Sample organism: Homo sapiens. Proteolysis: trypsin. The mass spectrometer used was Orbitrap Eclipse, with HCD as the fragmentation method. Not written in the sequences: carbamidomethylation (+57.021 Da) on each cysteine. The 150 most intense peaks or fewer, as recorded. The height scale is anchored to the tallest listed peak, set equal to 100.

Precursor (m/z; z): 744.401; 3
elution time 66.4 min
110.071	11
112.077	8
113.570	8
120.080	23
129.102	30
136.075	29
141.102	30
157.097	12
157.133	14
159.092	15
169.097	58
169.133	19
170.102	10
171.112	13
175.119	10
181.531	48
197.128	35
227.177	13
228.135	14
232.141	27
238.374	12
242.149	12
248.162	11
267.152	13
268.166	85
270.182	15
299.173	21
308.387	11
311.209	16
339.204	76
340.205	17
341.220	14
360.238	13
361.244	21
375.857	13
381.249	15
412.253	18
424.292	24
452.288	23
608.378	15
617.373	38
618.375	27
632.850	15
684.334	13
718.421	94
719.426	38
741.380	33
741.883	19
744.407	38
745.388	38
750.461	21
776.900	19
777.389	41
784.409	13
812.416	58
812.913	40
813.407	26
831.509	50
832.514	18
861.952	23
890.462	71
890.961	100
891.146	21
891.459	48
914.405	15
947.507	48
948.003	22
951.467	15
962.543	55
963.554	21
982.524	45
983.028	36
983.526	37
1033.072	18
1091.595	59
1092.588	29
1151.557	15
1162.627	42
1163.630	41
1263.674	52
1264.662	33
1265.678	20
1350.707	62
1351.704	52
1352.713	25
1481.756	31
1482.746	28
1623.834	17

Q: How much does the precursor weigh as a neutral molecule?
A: 2230.181 Da, which is the difference m/z − 1.00728 multiplied by 3.

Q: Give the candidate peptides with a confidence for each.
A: APVAIGVAAMSTAEMLTSGLKGR
Estimated confidence: 99%
Competing matches: none

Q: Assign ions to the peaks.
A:
GV-CO internal: 129.102
a2: 141.102
GV internal: 157.097
b2: 169.097
PV-CO internal: 169.133
b2 13C: 170.102
VA internal: 171.112
y1: 175.119
PV internal: 197.128
GVA internal: 228.135
y2: 232.141
AIG internal: 242.149
b3: 268.166
IGV internal: 270.182
GVAA internal: 299.173
a4: 311.209
b4: 339.204
b4 13C: 340.205
VAIG internal: 341.220
y3: 360.238
PVAI internal: 381.249
a5: 424.292
b5: 452.288
b7: 608.378
y6: 617.373
y6 13C: 618.375
y7: 718.421
y7 13C: 719.426
y14^2+: 741.380
y14^2+ 13C: 741.883
prec^3+: 744.407
b9: 750.461
y15^2+: 776.900
y16^2+: 812.416
y16^2+ 13C: 812.913
y8: 831.509
y8 13C: 832.514
y17^2+: 861.952
y18^2+: 890.462
y18^2+ 13C: 890.961
y18^2+ 13C2: 891.459
y9: 962.543
y9 13C: 963.554
y20^2+: 982.524
y20^2+ 13C: 983.028
y20^2+ 13C2: 983.526
y10: 1091.595
y11: 1162.627
y11 13C: 1163.630
y12: 1263.674
y13: 1350.707
y13 13C: 1351.704
y13 13C2: 1352.713
y14: 1481.756
y16: 1623.834

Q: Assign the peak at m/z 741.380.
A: Identity of m/z 741.380: y14^2+ - the last 14 residues (MSTAEMLTSGLKGR), charge 2+.